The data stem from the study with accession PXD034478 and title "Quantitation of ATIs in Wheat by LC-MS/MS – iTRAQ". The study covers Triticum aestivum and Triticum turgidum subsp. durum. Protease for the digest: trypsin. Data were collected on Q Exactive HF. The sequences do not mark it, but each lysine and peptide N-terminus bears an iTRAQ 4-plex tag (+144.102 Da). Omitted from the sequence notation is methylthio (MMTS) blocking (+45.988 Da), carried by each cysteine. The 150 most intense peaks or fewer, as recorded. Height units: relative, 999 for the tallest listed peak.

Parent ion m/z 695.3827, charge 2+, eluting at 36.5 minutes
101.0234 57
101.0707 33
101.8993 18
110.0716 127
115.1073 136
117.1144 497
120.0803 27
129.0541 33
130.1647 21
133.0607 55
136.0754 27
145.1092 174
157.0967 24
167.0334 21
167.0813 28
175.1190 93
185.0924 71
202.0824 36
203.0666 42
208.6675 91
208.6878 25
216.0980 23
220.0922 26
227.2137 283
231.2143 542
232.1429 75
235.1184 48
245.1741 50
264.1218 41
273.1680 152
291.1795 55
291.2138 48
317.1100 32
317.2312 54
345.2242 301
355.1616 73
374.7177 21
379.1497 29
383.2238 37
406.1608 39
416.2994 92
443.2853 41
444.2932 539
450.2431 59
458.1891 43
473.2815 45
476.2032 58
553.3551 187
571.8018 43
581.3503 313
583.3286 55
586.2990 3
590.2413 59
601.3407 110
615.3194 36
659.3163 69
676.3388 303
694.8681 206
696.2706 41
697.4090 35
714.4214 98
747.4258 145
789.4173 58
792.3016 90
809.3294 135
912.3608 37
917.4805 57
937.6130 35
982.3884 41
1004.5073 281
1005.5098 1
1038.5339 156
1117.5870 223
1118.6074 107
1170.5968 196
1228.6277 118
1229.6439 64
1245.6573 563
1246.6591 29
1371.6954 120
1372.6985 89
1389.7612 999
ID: QLSQIPEQFR
How sure: 99%
Chemical formula: C59[13C]3H100N17[15N]O18
Calculated mass: 1388.7534 Da
Matched intensity: 38%
Cleavages seen: 7 of 9
Observed mass: 1388.751 Da
Peak annotations: parent at 1389.7612, tag reporter at 117.1144, y5 at 676.3388, y8 at 1004.5073, y9 at 1117.5870, intact tag at 145.1092, b1 at 273.1680, tag reporter at 115.1073, b4 at 601.3407, b5 at 714.4214, y1 at 175.1190, int PEQ at 355.1616, y5-NH3 at 659.3163, y3 at 450.2431, y6 at 789.4173, y7 at 917.4805, b4-H2O at 583.3286, a1 at 245.1741, b3 at 473.2815, Q immonium at 101.0707, F immonium at 120.0803, y8 iso1 at 1005.5098